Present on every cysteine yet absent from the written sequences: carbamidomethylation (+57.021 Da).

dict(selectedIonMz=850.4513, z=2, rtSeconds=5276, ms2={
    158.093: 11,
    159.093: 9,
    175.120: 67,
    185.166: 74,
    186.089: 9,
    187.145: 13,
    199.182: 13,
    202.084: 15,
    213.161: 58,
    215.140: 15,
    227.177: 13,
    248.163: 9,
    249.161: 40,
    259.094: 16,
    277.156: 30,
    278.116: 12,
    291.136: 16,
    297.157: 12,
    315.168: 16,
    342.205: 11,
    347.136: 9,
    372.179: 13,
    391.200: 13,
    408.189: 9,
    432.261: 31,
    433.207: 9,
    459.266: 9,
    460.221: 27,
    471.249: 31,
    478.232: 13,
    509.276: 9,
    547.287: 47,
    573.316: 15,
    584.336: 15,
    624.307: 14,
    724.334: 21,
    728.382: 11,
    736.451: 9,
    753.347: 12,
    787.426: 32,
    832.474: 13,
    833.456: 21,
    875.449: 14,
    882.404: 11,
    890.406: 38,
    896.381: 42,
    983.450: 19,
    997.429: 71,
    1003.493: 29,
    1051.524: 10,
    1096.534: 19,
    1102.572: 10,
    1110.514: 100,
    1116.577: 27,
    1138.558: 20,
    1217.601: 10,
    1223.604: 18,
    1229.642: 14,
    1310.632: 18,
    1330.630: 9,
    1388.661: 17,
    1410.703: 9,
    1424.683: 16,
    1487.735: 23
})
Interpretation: LVEEIIIHEDFNTK - almost certain, 99%
Formula: C77H122N18O25; Explained intensity: 24%; Bond coverage: 10 of 13; Protein match: Phenoloxidase-activating factor 2 (733001, Q1HPQ5); Position in protein: 219-232
Fragment annotation: {"248.163": "y2", "509.276": "y4", "624.307": "y5", "753.347": "y6", "890.406": "y7", "1003.493": "y8", "1116.577": "y9", "213.161": "b2", "342.205": "b3", "471.249": "b4", "584.336": "b5", "185.166": "a2", "372.179": "internal EEI"}
Another precursor seems to contribute: IVVSYSTYVDNIGNR, 2+, precursor 850.44. Ions: y1 175.120, y5 573.316, y9 1051.524, y10 1138.558, y12 1388.661

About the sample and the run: The sample comes from Bombyx mori. Sample details: material: whole animal; time: egg, freshly laid (white); stage: egg. Protein cleavage by trypsin. Spectra from Orbitrap Exploris 480, fragmentation method HCD.